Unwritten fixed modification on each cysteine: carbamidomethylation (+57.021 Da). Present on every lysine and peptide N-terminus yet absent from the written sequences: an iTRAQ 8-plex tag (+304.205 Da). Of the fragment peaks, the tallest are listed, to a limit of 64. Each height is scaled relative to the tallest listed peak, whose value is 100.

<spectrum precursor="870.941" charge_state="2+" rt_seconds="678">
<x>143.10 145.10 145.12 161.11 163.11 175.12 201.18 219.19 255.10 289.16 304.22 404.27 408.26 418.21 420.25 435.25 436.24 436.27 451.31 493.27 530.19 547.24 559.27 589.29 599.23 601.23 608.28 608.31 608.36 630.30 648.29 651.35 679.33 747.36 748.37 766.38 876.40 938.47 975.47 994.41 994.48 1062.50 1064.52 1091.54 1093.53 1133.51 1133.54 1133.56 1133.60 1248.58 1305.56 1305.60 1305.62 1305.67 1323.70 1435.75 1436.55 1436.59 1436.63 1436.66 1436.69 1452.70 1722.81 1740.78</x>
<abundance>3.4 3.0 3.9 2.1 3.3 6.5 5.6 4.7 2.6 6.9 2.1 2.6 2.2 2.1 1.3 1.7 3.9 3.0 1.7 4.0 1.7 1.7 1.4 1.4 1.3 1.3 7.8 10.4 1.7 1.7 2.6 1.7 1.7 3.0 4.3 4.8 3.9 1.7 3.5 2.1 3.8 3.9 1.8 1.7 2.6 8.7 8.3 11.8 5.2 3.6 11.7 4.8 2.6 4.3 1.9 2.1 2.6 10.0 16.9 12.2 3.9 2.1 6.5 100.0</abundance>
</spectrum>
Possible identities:
* MGDASVEVTEENR (confidence 0.99)
Elemental formula: C63[13C]7H117N20[15N]O28S
Calculated monoisotopic mass: 1739.8303 Da
Bond coverage: 12 of 12
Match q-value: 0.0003
Residues the ladder does not order: none
Marked peaks: 175.12: y_1 | 289.16: y_2 | 408.26: a_1 | 418.21: y_3 | 493.27: b_2 | 547.24: y_4 | 608.31: b_3 | 648.29: y_5 | 679.33: b_4 | 747.36: y_6 | 748.37: b_5-H2O | 766.38: b_5 | 876.40: y_7 | 975.47: y_8 | 994.48: b_7 | 1062.50: y_9 | 1093.53: b_8 | 1133.54: y_10 | 1248.58: y_11 | 1305.60: y_12 | 1305.62: b_10-H2O | 1452.70: b_11

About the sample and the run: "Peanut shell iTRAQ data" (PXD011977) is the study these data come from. Sample source (organism): Arachis hypogaea. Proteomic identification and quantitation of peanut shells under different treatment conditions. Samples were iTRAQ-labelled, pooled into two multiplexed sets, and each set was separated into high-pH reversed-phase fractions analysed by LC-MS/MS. Sample conditions: run type: fraction series; material: shell; extract: high-pH reversed-phase peptide fraction; itraq channels: mixed treatment conditions. Cleaved with trypsin. Data were collected on TripleTOF 5600.